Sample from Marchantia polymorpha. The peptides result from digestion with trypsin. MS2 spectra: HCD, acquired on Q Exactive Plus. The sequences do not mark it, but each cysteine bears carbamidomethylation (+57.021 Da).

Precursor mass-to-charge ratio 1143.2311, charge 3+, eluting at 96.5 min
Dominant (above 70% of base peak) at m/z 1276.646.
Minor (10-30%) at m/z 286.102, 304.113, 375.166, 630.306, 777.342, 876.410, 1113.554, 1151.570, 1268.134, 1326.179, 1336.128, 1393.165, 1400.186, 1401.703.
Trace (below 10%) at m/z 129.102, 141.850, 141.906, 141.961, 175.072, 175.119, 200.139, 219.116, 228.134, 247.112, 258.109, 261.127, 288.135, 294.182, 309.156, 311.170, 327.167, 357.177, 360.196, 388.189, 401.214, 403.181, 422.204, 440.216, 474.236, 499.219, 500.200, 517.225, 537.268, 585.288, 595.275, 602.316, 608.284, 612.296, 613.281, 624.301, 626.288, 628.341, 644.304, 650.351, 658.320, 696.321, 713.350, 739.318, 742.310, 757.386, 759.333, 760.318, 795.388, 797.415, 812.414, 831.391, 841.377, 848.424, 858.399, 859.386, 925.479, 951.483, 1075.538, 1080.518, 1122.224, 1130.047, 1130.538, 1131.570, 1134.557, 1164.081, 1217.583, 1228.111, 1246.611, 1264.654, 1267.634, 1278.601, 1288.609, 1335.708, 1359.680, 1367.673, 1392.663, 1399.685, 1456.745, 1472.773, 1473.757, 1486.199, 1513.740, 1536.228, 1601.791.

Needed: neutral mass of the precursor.
The neutral mass is 3426.671 Da, from (m/z − 1.00728) × 3.

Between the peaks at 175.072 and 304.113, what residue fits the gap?
The two peaks differ by 129.041; this matches glutamate (E), residue mass 129.043.

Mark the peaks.
294.18  y2
537.27  y4
650.35  y5
797.42  y6
925.48  y7
1151.57  y9
1264.65  y10
1335.71  y11
1472.77  y12
1601.79  y13
1113.55  y19^2+
1164.08  y20^2+
1228.11  y22^2+
1276.65  y23^2+
1326.18  y24^2+
1399.69  y25^2+
175.07  b2
304.11  b3
403.18  b4
517.23  b5
630.31  b6
777.34  b7
876.41  b8
129.10  y1-H2O
1134.56  y9-NH3
1267.63  y23-H2O^2+
1268.13  y23-NH3^2+
286.10  b3-H2O
499.22  b5-H2O
500.20  b5-NH3
612.30  b6-H2O
613.28  b6-NH3
713.35  b7-CH4SO
759.33  b7-H2O
760.32  b7-NH3
812.41  b8-CH4SO
858.40  b8-H2O
859.39  b8-NH3
1130.05  b22-H2O^2+
1130.54  b22-NH3^2+
602.32  a6
200.14  internal NI-CO
219.12  internal M[Oxidation]V-CO
228.13  internal NI
247.11  internal M[Oxidation]V
258.11  internal EQ
261.13  internal IM[Oxidation]
327.17  internal PGAT
357.18  internal LNE
360.20  internal IM[Oxidation]V
375.17  internal NIM[Oxidation]
474.24  internal VNIM[Oxidation]
1400.19  y25^2+ iso1

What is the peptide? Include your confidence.
1. SSEVNIM[Oxidation]VPGATPEADLVEHALPEQFLNEFK (almost certain)

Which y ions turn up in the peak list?
y2, y4, y5, y6, y7, y9, y10, y11, y12, y13, y19, y20, y22, y23, y24 and y25.